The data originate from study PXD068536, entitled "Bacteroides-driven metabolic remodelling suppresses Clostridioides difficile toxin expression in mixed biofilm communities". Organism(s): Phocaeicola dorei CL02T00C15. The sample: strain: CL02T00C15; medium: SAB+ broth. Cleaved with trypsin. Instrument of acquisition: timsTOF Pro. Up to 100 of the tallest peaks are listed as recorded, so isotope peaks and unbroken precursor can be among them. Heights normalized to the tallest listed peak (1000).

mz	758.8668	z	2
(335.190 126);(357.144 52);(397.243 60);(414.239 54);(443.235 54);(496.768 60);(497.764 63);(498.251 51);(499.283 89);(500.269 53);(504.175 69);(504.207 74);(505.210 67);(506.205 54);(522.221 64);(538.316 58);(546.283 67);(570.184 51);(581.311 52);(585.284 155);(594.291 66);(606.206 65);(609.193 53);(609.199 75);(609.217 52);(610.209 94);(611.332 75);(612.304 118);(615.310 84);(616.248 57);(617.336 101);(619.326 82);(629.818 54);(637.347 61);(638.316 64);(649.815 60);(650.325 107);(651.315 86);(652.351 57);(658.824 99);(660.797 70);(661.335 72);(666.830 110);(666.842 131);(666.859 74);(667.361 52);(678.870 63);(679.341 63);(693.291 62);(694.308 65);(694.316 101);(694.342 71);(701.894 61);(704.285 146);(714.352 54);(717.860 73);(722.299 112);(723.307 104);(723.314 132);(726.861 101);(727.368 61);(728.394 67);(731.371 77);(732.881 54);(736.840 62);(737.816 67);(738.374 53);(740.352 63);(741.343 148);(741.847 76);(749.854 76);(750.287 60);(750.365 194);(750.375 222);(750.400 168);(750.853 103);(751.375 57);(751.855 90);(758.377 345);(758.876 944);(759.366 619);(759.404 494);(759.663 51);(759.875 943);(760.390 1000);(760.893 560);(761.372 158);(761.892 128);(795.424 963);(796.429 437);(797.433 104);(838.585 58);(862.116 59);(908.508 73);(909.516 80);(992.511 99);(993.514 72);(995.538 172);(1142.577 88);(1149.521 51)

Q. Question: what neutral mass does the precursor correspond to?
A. Result 1515.719 Da; calc: (m/z − 1.00728) × 2.

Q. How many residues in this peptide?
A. Its length is 14 residues.

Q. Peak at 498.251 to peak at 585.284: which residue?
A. Taking the difference yields 87.033, in agreement with serine (S), residue mass 87.032.

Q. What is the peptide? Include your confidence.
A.
1. AESSM[Oxidation]SLPLSYTSK: almost certain

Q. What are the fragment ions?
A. y3 = 335.190; b4-18 = 357.144; y4 = 498.251; b5-18 = 504.175; y5 = 585.284; b6 = 609.217; y11^2+ = 615.310; y12-18^2+ = 649.815; y12^2+ = 658.824; a7 = 694.308; b7-18 = 704.285; b7 = 722.299; b7 isotope = 723.307; precursor-64^2+ = 726.861; precursor-64^2+ isotope = 727.368; precursor-18^2+ = 749.854; y7 = 795.424; y7 isotope = 796.429; y7 2nd isotope = 797.433; y8 = 908.508; y8 isotope = 909.516; y9 = 995.538; y10 = 1142.577

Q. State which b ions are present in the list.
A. b6 and b7.

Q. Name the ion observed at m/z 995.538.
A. The ion observed at m/z 995.538 is y9. It represents the last 9 residues (SLPLSYTSK), charge 1+.